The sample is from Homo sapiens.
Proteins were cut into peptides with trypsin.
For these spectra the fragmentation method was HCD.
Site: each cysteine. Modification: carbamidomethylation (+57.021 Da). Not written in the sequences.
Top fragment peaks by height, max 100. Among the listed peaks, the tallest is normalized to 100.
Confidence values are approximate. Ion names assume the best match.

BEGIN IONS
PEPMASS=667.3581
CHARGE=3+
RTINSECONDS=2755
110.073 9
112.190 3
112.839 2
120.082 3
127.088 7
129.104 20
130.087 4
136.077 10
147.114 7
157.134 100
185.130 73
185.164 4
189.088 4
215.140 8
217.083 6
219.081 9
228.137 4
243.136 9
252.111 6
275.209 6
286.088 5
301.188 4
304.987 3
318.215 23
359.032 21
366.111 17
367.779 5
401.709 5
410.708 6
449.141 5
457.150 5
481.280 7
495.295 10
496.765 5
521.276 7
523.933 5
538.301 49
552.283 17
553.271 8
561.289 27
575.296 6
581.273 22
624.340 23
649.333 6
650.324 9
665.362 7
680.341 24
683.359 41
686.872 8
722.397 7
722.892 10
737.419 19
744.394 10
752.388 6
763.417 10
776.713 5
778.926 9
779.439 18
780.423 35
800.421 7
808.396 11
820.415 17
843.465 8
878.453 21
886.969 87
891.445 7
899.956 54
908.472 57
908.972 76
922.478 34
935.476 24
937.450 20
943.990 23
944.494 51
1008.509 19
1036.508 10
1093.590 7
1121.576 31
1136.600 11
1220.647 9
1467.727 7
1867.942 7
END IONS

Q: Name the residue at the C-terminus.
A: Lysine, K.

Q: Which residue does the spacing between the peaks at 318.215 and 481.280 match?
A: Difference 163.065, in line with tyrosine (Y) (residue mass 163.063).

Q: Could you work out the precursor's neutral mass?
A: Result 1999.052 Da; calc: (m/z − 1.00728) × 3.

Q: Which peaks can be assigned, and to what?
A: y1 +K at 147.114; y2 +K(carb) at 318.215; y3 +Y at 481.280; y4 +G at 538.301; y6 +LE at 780.423; y9 +QEV at 1136.600; y11^2 +HV at 686.872; y15^2 at 908.472; y16^2 +A at 943.990; b2 +LA at 185.130; b9^2 at 496.765; b10 +E at 1121.576; b10^2 at 561.289; b11 +V at 1220.647; y1-18 at 129.104; y1-17 at 130.087; y2-17 at 301.188; y4-17 at 521.276; y5-18 at 649.333; y5-17 at 650.324; y15-17^2 at 899.956; y16-17^2 at 935.476; b10-18^2 at 552.283; a2 at 157.134; internal SE-28 at 189.088; internal EL-28 at 215.140; internal SE at 217.083; internal LN at 228.137; internal EL at 243.136; internal NH at 252.111; Imm-H at 110.073; Imm-Y at 136.077; y15^2 isotope at 908.972; y16^2 isotope at 944.494

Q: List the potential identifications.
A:
* LASELNHVQEVLEGYK(carb)K 90%
* (carb)-LASELNHVQEVLEGYKK 5%